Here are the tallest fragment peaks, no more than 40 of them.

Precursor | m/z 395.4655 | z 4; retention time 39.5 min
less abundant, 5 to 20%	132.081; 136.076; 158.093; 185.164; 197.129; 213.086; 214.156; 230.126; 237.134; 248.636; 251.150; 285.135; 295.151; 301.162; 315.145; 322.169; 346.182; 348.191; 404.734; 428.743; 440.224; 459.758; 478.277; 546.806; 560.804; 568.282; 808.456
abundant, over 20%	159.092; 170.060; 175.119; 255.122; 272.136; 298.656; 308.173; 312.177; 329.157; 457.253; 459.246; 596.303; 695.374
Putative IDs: {"RDGKWQIVHFHR": "near certain, 99%"}
Formula: C72H107N25O16
Protein match: Calcium/calmodulin-dependent protein kinase type II subunit alpha (Camk2a, P11798)
Residues: 458-469
Protein's organism: Mus musculus
Order taken from the database: R1-D2
Fragment ions: y1-NH3 (158.093), immonium W (159.092), y1 (175.119), y3(2+) (230.126), internal VH (237.134), b2 (272.136), internal HF (285.135), y2-NH3 (295.151), y4(2+) (298.656), a3 (301.162), y2 (312.177), internal WQ (315.145), b5(2+) (322.169), b3 (329.157), y5(2+) (348.191), y6(2+) (404.734), b4-NH3 (440.224), b4 (457.253), y3 (459.246), internal QIVH (478.277), b9(2+) (560.804), y4 (596.303), y5 (695.374), y6 (808.456)

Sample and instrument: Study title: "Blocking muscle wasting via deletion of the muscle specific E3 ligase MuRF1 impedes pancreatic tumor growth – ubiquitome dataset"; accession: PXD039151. The sample under study is from Mus musculus. The study asks whether the muscle-specific E3 ubiquitin ligase MuRF1 is required for muscle wasting caused by pancreatic cancer. Wild-type and MuRF1 knockout mice received orthotopic KPC pancreatic tumor cells or saline (sham), and tibialis anterior muscles were collected over tumor progression. This dataset covers the ubiquitinome, measured on pooled muscle samples per group. The sample: material: tibialis anterior muscle (pooled); extract: diGly (K-ε-GG) ubiquitin remnant peptide enrichment. Proteins were cut into peptides with trypsin. Mass spectrometer Orbitrap Fusion Lumos, fragmentation HCD.